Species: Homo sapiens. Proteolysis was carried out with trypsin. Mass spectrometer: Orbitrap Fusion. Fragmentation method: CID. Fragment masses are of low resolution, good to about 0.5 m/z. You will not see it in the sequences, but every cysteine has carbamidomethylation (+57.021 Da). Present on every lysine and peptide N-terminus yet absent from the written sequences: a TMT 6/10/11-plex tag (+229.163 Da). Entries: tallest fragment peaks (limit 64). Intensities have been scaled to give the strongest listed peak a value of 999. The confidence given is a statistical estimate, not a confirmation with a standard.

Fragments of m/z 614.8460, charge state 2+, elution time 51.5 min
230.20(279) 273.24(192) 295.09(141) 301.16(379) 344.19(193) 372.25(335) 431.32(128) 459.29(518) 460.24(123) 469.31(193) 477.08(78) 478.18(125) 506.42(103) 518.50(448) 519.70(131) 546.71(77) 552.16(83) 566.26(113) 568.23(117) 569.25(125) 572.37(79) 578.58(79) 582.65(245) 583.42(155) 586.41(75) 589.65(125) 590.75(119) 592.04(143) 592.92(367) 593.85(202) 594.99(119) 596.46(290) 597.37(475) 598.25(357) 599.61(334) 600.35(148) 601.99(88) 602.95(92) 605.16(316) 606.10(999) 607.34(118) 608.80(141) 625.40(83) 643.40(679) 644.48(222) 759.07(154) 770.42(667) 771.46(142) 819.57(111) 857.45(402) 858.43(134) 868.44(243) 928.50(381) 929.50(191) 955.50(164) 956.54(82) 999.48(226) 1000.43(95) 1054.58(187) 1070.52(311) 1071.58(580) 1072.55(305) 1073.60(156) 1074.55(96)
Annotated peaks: 273.24 is a1; 301.16 is b1; 344.19 is a2 or y3-NH3; 372.25 is b2; 431.32 is a3; 459.29 is b3; 460.24 is b3 13C; 586.41 is y5; 606.10 is prec-H2O^2; 625.40 is b5-H2O; 643.40 is b5; 644.48 is b5 13C; 770.42 is y7; 771.46 is y7 13C; 857.45 is y8; 858.43 is y8 13C; 868.44 is b7; 928.50 is y9; 929.50 is y9 13C; 955.50 is b8; 956.54 is b8 13C; 1054.58 is b9
Top candidate: AASPSPQSVR
Posterior probability: 99%
Next best: none close
Mass error: +0.0 ppm; Matched intensity: 45%; Protein match: Serine/arginine repetitive matrix protein 1 (SRRM1, Q8IYB3); Organism: Homo sapiens; Observed mass: 1227.677 Da; Stretches of unproven order: P4-S5, P6-Q7